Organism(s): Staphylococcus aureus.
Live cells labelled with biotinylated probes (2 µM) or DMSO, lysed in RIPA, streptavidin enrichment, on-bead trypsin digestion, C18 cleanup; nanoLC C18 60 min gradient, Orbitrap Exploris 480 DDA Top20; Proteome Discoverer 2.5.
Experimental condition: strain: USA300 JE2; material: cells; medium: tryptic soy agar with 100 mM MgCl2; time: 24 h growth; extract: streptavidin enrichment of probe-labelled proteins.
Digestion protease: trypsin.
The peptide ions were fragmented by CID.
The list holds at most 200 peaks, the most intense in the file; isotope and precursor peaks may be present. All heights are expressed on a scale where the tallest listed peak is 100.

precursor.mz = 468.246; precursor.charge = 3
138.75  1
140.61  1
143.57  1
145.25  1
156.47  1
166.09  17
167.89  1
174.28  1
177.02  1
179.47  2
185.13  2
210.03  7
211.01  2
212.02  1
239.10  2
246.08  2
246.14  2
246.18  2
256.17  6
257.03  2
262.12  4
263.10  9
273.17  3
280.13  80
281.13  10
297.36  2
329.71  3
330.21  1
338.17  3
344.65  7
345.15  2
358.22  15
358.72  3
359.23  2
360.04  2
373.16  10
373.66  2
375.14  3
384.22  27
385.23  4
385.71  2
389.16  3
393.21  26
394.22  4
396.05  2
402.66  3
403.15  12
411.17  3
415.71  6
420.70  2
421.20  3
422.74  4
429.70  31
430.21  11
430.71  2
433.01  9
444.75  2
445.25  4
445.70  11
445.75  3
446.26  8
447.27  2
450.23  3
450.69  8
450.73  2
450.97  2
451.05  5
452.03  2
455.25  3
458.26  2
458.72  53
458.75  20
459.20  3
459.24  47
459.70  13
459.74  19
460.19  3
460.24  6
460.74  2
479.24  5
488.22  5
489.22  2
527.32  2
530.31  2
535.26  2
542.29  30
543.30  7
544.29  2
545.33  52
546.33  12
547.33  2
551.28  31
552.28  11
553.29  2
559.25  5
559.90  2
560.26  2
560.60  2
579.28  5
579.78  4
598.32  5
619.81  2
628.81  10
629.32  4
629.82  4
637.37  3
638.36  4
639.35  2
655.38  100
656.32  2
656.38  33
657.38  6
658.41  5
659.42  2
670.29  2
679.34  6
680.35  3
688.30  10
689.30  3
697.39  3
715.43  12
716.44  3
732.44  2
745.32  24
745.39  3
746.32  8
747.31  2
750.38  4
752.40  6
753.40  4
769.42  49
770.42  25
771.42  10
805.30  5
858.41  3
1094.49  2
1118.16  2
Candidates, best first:
1. C(cam)DVIAEGIVEAVK (prob. 0.99)
Chemical formula: C60H103N15O21S; Theoretical neutral mass: 1401.7174 Da; Matched intensity: 17%; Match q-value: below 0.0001; Protein's organism: Staphylococcus aureus; Observed mass: 1401.716 Da; Order not fixed by the main ion series: C1-V3, E10-A11, V12-K13
Labelled peaks: y2 (246.18), y5^2 (273.17), y6^2 (329.71), y6^2 isotope (330.21), y7^2 (358.22), y7^2 isotope (358.72), y7^2 2nd isotope (359.23), b3 (375.14), y8^2 (422.74), y4 (446.26), y4 isotope (447.27), y9^2 (458.26), b4 (488.22), b4 isotope (489.22), y5-H2O (527.32), y5 (545.33), y5 isotope (546.33), y5 2nd isotope (547.33), b5 (559.25), b5 isotope (560.26), y6 (658.41), y6 isotope (659.42), b6-H2O (670.29), b6 (688.30), b6 isotope (689.30), y7 (715.43), y7 isotope (716.44), b7 (745.32), b7 isotope (746.32), b8 (858.41)